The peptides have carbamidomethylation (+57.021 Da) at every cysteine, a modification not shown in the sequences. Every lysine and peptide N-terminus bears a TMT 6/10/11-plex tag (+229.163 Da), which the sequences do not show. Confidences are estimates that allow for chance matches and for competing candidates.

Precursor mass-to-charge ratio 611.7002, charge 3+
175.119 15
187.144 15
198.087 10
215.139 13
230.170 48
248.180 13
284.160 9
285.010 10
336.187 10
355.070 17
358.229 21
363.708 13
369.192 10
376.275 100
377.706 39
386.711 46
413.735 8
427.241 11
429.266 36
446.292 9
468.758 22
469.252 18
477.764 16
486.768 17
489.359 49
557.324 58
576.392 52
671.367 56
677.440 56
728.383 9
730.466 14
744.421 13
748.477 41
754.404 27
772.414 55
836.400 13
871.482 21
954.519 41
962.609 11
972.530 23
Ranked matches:
* QAQNTVTLATSIK 99%
Mods: only the fixed ones
Chemical formula: C74[13C]8H143N19[15N]2O25
Bonds covered: 12 of 12
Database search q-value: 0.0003
Order not shown by the fragments: none
Assignments:
y(1)	376.275
y(2)	489.359
y(3)	576.392
y(4)	677.440
y(5)	748.477
y(7)	962.609
b(1)	358.229
b(2)	429.266
b(3)	557.324
b(4)	671.367
b(5)	772.414
b(6)	871.482
b(7)	972.530
y(5)-H2O	730.466
b(5)-H2O	754.404
b(7)-H2O	954.519
a(5)	744.421
internal TL-CO	187.144
internal TL	215.139
intact tag	230.170

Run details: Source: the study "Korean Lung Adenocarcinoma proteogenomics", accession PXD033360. Taxonomy: Homo sapiens. Digested with trypsin. Which instrument and fragmentation? Q Exactive and HCD.